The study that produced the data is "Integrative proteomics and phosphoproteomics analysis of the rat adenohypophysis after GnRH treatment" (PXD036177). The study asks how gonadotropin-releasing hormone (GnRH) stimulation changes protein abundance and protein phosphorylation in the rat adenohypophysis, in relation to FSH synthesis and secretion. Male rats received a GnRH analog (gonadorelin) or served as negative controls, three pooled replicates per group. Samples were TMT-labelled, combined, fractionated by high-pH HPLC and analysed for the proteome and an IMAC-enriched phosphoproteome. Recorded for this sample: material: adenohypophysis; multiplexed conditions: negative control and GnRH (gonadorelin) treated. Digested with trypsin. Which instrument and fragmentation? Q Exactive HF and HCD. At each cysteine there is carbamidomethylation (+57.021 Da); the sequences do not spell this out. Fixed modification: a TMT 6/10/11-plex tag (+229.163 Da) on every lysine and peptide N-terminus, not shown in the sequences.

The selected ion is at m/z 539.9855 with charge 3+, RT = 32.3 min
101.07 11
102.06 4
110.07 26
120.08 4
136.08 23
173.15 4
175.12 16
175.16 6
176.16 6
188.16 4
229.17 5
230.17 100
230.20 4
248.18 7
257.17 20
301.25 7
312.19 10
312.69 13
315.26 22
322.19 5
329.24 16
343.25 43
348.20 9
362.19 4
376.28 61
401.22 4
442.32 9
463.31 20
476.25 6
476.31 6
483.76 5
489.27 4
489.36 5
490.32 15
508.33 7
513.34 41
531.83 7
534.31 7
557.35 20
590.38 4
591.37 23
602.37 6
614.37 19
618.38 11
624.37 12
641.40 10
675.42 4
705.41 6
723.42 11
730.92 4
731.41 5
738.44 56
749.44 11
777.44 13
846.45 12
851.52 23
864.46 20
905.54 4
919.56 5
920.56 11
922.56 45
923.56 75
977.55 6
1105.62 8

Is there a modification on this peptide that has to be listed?
Yes; deamidation on N3.

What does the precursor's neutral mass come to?
1616.935 Da; that is (m/z − 1.00728) times 3.

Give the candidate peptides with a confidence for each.
#1 VLN(+0.98)GYSLQHK | 99%

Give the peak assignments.
376.28 = y1; 513.34 = y2; 257.17 = y2(2+); 641.40 = y3; 329.24 = b1; 442.32 = b2; 557.35 = b3; 614.37 = b4; 777.44 = b5; 864.46 = b6; 977.55 = b7; 1105.62 = b8; 624.37 = y3-NH3; 312.69 = y3-NH3(2+); 846.45 = b6-H2O; 301.25 = a1; 749.44 = a5; 534.31 = prec-NH3(3+); 101.07 = imm Q; 110.07 = imm H; 136.08 = imm Y; 230.17 = intact tag

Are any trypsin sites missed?
It has none.

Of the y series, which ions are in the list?
y1, y2 and y3.

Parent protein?
Chromodomain-helicase-DNA-binding protein 4 (Chd4, E9PU01), residues 888 to 897.

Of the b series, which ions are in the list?
b1, b2, b3, b4, b5, b6, b7 and b8.